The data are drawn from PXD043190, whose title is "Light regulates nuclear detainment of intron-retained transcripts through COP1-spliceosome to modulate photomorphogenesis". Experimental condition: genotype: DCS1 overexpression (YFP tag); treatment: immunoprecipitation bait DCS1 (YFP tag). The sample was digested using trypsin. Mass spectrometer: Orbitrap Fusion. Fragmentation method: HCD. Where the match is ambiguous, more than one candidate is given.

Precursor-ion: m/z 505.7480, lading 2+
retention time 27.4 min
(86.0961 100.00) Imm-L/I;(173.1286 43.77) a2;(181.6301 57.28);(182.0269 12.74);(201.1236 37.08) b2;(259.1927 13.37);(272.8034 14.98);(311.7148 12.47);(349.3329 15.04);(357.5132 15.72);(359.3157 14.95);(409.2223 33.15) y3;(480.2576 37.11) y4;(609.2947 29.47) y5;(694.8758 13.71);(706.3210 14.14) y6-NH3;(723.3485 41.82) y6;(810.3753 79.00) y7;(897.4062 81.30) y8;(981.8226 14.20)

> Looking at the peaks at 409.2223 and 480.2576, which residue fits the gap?
Spacing 71.0353 -> alanine (A), residue mass 71.0371.

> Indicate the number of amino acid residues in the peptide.
It contains 9 residues.

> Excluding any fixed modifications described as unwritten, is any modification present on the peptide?
No.

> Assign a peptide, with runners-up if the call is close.
LSSNEASFR
Match confidence: secure